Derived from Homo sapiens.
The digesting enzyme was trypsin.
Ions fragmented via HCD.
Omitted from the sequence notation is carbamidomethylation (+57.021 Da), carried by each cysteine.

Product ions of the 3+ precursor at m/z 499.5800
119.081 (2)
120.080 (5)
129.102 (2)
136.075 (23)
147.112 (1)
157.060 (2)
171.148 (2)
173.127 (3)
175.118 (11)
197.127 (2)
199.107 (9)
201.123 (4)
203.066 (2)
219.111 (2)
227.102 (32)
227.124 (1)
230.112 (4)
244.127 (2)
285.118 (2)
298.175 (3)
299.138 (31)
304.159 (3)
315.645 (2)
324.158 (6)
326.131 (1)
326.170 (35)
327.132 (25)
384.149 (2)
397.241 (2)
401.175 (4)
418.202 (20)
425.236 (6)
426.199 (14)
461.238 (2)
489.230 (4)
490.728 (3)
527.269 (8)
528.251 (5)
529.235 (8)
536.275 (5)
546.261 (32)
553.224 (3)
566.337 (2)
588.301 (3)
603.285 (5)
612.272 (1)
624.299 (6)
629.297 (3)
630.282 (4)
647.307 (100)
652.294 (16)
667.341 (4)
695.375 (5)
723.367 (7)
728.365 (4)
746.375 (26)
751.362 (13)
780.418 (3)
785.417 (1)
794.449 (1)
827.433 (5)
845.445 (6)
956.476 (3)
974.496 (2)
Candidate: YYVPEVVTQNER (prob. 90%)
Mods: none; Share of listed intensity explained: 89%; Source protein: N-acetyllactosaminide beta-1,3-N-acetylglucosaminyltransferase 3 (B3GNT3, Q9Y2A9); Residues: 252-263; Species: Homo sapiens; Neutral mass: 1495.718 Da; Order not fixed by the main ion series: none
Fragment assignments:
ion	m/z
imm. Y	136.075
internal VT-CO	173.127
y1	175.118
internal VP	197.127
internal PE-CO	199.107
internal VT	201.123
internal PE	227.102
internal TQ	230.112
a2	299.138
y2	304.159
y5-NH3++	315.645
y5++	324.158
internal VPE	326.170
b2	327.132
y3-NH3	401.175
y3	418.202
internal VPEV	425.236
b3	426.199
internal YVPE	489.230
y9-H2O++	527.269
y4-H2O	528.251
y4-NH3	529.235
y9++	536.275
y4	546.261
a5	624.299
y5-H2O	629.297
y5-NH3	630.282
y5	647.307
b5	652.294
y11++	667.341
a6	723.367
y6-H2O	728.365
y6	746.375
b6	751.362
y7-H2O	827.433
y7	845.445
y8-H2O	956.476
y8	974.496